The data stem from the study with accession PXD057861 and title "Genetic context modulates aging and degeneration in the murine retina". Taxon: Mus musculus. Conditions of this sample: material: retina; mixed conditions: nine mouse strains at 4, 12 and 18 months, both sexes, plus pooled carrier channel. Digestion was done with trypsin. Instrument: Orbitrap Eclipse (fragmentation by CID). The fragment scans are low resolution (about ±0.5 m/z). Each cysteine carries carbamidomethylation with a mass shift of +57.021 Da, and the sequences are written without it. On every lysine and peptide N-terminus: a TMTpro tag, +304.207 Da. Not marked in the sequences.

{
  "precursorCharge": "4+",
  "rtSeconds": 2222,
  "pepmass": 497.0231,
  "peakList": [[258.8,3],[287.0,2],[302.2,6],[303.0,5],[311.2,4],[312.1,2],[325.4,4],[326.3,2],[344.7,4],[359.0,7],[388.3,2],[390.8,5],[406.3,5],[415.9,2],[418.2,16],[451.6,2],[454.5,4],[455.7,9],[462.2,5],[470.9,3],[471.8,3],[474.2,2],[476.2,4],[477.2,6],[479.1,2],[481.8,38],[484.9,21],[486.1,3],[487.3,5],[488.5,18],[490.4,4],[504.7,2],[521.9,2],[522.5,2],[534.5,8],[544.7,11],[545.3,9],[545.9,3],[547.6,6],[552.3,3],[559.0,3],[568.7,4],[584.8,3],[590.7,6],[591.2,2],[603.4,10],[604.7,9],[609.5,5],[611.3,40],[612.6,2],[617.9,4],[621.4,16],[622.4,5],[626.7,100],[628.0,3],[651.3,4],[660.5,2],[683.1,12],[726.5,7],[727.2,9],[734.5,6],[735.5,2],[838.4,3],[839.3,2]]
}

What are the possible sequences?
TQSIYDDKNHR
Certainty: near certain

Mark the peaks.
626.7 y7++, 484.9 y9+++, 418.2 y7+++, 621.4 b3, 683.1 y8++, 544.7 y6++, 603.4 b3-H2O, 604.7 b10+++, 455.7 y8+++, 734.5 b4, 406.3 b1, 622.4 b3 13C, 735.5 b4 13C